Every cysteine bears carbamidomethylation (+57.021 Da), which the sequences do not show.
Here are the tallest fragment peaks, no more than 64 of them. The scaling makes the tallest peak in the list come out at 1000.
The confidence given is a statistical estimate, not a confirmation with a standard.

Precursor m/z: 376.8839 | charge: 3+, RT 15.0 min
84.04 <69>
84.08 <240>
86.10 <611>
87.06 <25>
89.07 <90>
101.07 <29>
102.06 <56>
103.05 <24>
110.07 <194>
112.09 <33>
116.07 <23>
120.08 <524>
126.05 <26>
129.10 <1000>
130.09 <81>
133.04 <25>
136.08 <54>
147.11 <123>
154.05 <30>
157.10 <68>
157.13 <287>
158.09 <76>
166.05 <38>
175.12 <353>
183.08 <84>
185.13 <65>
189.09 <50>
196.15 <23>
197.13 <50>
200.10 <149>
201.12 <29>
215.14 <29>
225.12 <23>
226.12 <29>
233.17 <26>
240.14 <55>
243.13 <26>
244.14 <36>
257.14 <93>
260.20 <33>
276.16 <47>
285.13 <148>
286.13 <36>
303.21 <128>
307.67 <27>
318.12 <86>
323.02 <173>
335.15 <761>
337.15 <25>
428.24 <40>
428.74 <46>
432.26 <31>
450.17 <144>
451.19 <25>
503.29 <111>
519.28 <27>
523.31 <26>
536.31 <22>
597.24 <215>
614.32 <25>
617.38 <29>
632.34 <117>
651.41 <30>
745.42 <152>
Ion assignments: 175.12: y1 +R, 303.21: y2 +K, 432.26: y3 +E, 503.29: y4 +A, 632.34: y5 +E, 745.42: y6 +L, 185.13: b2 +AL, 158.09: y1-17, 614.32: y5-18, 307.67: y5-18^2, 428.24: y7-18^2, 157.13: a2, 84.04: imm E-18, 84.08: imm K-17, 86.10: imm L/I, 101.07: imm Q, 102.06: imm E, 112.09: imm R-17
Best candidate: ALAQLEAEKR
Posterior probability: 99%
Formula: C48H85N15O16
Monoisotopic mass: 1127.6299 Da
Mass error: -0.0 ppm
Bonds covered: 7 of 9
Source protein: Rootletin (Crocc, Q8CJ40)
Protein positions: 1846-1855
Protein's organism: Mus musculus
Measured neutral mass: 1127.630 Da

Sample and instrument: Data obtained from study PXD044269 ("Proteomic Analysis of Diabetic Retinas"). Source organism: Mus musculus. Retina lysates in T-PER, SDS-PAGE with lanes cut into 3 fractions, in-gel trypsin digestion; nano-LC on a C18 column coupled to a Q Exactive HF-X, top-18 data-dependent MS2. Sample details: strain: C57BL/6J; material: retina; extract: global proteome (no glycan enrichment). The protease used was trypsin. Precursor fragmentation: HCD.